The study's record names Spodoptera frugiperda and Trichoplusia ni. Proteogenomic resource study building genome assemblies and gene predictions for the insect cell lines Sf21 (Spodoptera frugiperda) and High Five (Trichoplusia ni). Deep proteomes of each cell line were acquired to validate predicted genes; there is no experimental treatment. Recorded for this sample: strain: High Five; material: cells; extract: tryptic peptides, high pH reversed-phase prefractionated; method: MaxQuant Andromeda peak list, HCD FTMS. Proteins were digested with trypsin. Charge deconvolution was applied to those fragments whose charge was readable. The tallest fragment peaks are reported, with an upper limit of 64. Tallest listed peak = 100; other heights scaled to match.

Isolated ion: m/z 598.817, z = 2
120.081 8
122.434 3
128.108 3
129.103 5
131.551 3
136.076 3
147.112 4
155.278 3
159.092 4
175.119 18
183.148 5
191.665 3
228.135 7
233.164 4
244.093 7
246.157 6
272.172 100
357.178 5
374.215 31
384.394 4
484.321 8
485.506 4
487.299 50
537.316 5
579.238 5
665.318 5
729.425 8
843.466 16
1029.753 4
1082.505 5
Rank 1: [Gln->pyro-Glu]-QELNEIIQAR
Chance of being right: 0.99
Modifications: cyclisation to pyroglutamate on the N-terminus
Molecular formula: C51H85N15O18
Monoisotopic mass: 1195.6197 Da
Intensity explained: 46%
Bond coverage: 6 of 9
Residues whose order the peaks leave open: Q1-L3, E5-I6
Assigned peaks:
  175.119 y1
  228.135 LN internal
  244.093 NE internal
  246.157 y2
  357.178 ELN internal
  374.215 y3
  487.299 y4
  579.238 b5-H2O
  729.425 y6
  843.466 y7